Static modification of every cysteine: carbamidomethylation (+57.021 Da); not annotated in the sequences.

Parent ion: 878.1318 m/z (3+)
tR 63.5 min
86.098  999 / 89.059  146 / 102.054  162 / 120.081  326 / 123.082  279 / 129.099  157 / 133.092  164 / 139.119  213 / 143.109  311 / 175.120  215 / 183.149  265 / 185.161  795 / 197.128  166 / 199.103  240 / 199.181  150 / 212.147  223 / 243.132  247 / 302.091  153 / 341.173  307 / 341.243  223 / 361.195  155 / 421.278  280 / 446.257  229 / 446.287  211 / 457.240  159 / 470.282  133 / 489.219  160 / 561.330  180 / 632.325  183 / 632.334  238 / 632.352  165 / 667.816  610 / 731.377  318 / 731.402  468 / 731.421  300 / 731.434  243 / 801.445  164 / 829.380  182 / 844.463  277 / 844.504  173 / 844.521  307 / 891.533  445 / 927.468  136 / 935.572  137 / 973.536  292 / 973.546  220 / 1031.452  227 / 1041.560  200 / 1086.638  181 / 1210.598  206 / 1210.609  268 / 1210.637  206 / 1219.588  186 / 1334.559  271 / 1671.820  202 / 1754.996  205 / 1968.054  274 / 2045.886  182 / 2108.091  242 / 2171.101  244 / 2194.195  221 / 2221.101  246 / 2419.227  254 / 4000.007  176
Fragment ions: 175.120 is y1 | 632.334 is y6 | 731.402 is y7 | 844.504 is y8 | 973.536 is y9 | 1210.609 is y22²⁺ | 86.098 is imm. L/I | 102.054 is imm. E
Call: LVPTLGVDRYMADDIELVADALSR (confidence 0.90)
Modified residues: none; Formula: C115H190N30O38S; Precursor mass error: +6.0 ppm; Bonds covered: 6 of 23; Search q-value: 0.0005; Organism: Streptomyces globisporus; Neutral mass: 2631.374 Da; Residues whose order the peaks leave open: L1-V2, P3-I15, A19-S23

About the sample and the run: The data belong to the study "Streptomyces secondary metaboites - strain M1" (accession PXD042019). This one is from Streptomyces globisporus. The sample: strain: M1 (rhizosphere isolate); material: mycelium (intracellular proteins); time: 3 days; extract: tryptic/Lys-C peptides of TCA-precipitated protein. Enzymatic digestion was performed using trypsin. MS used: TripleTOF 5600.